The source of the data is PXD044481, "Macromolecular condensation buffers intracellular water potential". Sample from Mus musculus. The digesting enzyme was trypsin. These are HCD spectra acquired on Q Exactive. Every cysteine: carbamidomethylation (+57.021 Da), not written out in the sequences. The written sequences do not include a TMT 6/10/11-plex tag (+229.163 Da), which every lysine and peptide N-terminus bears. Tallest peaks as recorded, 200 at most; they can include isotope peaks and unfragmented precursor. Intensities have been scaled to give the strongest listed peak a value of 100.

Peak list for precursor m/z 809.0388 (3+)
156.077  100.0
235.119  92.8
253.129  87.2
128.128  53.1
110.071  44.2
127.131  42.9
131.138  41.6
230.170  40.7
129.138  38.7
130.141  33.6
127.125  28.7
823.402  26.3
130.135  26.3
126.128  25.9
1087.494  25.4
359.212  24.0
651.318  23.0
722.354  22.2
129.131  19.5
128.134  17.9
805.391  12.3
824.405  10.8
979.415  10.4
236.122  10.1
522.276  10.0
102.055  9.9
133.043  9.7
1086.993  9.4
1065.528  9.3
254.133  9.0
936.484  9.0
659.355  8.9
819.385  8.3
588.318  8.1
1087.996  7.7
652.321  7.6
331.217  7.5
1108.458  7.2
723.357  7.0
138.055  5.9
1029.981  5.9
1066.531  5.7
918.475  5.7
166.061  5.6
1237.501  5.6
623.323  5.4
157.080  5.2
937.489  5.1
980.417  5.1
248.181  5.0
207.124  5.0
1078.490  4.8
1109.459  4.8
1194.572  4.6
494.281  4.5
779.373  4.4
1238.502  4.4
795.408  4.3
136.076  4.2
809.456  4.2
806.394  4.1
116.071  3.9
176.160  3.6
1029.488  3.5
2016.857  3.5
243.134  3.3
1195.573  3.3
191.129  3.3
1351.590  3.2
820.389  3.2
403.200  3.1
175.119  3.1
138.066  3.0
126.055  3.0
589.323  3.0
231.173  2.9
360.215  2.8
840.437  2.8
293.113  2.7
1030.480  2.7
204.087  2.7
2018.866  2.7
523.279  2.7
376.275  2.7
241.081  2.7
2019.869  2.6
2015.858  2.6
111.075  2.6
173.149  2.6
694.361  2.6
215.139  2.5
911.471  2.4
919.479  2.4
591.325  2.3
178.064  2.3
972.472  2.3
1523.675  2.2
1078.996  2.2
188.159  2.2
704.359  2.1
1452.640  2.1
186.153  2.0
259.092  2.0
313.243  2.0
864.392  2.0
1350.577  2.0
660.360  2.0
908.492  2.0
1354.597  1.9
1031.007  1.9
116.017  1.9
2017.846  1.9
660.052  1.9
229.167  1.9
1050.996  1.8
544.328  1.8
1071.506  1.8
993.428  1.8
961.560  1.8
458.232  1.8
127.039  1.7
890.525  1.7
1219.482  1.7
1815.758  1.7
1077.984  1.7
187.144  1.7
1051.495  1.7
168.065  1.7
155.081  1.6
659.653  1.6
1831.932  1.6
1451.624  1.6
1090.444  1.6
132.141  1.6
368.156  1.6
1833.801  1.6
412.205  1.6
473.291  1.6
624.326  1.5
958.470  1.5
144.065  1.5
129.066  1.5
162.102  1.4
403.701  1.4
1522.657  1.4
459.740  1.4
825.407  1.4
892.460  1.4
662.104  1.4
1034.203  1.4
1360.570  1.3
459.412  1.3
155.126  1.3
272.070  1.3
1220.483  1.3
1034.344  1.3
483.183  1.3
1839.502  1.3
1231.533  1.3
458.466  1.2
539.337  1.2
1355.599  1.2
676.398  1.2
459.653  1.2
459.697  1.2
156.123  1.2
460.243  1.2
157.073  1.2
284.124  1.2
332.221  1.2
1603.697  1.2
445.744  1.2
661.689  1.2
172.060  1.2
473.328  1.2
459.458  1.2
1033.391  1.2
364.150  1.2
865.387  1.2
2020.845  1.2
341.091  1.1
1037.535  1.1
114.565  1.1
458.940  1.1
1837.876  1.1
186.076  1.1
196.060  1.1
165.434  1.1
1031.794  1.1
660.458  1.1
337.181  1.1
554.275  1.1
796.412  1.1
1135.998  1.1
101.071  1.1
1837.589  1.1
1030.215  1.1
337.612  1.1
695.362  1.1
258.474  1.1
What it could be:
1. EYEATLEECCAKDDPH, probability 0.99
Elemental formula: C96[13C]8H159N23[15N]2O37S2
Monoisotopic mass: 2424.0979 Da
Mass error: -1.4 ppm
Explained intensity: 79%
Bonds covered: 15 of 15
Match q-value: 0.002
From protein: Albumin (ALB, P02769)
Neutral mass: 2424.095 Da
Peak labels: [(156.077, "y1"), (235.119, "y2-H2O"), (253.129, "y2"), (128.128, "reporter"), (110.071, "immonium H"), (127.131, "reporter"), (131.138, "reporter"), (230.170, "intact tag"), (129.138, "reporter"), (130.141, "reporter"), (127.125, "reporter"), (823.402, "b5"), (130.135, "reporter"), (126.128, "reporter"), (359.212, "b1"), (651.318, "b3"), (722.354, "b4"), (129.131, "reporter"), (128.134, "reporter"), (805.391, "b5-H2O"), (824.405, "b5 iso1"), (236.122, "y2-H2O iso1"), (522.276, "b2"), (102.055, "immonium E"), (133.043, "immonium C(cam)"), (1086.993, "b14++"), (1065.528, "b7"), (254.133, "y2 iso1"), (936.484, "b6"), (659.355, "AKDD internal"), (588.318, "KDD internal"), (652.321, "b3 iso1"), (331.217, "a1"), (723.357, "b4 iso1"), (1029.981, "b13++ iso1"), (1066.531, "b7 iso1"), (918.475, "b6-H2O"), (623.323, "a3"), (157.080, "y1 iso1"), (937.489, "b6 iso1"), (1078.490, "b14-NH3++"), (1194.572, "b8"), (494.281, "a2"), (795.408, "a5"), (136.076, "immonium Y"), (806.394, "b5-H2O iso1"), (1029.488, "b13++"), (243.134, "LE internal"), (1195.573, "b8 iso1"), (138.066, "y1-H2O"), (589.323, "KDD internal iso1"), (231.173, "intact tag iso1"), (360.215, "b1 iso1"), (840.437, "y5"), (293.113, "YE internal"), (1030.480, "b13++ iso2"), (523.279, "b2 iso1"), (241.081, "EE-H2O internal"), (111.075, "immonium H iso1"), (694.361, "a4"), (215.139, "TL internal"), (911.471, "y6"), (919.479, "b6-H2O iso1"), (1078.996, "b14-NH3++ iso1"), (704.359, "CAKD internal"), (259.092, "EE internal"), (660.360, "AKDD internal iso1"), (908.492, "a6"), (1354.597, "b9"), (544.328, "AKD internal"), (1071.506, "y7"), (1077.984, "b14-H2O++"), (187.144, "TL-CO internal"), (132.141, "reporter iso1"), (368.156, "y3"), (473.291, "KD internal"), (624.326, "a3 iso1"), (825.407, "b5 iso2"), (1360.570, "y9"), (483.183, "y4"), (1231.533, "y8"), (1355.599, "b9 iso1"), (332.221, "a1 iso1"), (364.150, "YEA internal"), (1037.535, "a7"), (796.412, "a5 iso1"), (695.362, "a4 iso1")]